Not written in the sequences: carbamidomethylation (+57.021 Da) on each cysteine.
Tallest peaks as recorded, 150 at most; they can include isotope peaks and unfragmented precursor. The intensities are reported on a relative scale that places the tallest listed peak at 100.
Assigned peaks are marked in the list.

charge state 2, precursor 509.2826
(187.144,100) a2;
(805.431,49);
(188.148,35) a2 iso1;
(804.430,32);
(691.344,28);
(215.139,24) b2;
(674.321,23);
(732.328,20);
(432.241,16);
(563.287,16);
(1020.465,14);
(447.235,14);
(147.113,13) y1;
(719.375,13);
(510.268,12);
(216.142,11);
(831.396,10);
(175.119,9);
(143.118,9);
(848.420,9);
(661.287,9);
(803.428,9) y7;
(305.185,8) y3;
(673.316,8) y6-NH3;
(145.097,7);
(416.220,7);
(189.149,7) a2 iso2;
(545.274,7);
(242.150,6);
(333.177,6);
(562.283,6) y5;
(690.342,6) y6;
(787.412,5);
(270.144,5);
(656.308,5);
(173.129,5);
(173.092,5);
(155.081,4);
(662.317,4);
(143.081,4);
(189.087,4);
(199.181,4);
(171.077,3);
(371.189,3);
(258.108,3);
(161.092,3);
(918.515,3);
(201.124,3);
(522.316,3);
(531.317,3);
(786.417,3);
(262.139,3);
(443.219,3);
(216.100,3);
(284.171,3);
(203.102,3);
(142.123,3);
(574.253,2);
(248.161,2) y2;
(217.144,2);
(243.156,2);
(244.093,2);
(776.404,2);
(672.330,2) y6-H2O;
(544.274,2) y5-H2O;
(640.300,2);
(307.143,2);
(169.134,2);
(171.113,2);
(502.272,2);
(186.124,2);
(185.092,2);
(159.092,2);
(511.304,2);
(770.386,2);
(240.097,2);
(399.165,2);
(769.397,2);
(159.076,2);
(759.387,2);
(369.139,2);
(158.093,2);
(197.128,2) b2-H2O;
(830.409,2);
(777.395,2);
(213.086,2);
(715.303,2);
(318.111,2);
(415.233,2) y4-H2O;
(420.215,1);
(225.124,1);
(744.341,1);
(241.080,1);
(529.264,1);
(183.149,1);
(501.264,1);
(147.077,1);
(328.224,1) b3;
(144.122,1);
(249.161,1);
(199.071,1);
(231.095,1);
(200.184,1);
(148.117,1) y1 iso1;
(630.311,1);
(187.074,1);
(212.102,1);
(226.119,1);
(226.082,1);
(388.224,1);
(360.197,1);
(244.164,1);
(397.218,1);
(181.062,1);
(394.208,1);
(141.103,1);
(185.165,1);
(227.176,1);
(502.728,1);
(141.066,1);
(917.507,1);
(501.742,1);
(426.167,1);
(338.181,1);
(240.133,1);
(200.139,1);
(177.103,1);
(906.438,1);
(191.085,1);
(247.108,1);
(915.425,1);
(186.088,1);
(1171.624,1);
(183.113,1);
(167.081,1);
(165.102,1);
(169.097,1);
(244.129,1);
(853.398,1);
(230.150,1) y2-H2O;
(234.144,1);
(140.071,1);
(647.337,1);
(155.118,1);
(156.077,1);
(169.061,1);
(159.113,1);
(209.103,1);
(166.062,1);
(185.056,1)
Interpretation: TLLQEQGTK, confident
Modifications: none | Elemental formula: C43H76N12O16 | Monoisotopic mass: 1016.5502 Da | Bonds covered: 6 of 8 | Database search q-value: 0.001 | Observed mass: 1016.551 Da | Residues whose order the peaks leave open: T1-L2, E5-Q6

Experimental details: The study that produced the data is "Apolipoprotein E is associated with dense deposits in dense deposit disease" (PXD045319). The biological source of the sample is Homo sapiens. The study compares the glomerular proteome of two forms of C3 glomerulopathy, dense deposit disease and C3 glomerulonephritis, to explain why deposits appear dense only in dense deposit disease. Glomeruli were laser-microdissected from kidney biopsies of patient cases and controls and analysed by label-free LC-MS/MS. Sample conditions: material: laser-microdissected glomeruli (FFPE kidney biopsy); clinical group: dense deposit disease. The digestion used trypsin.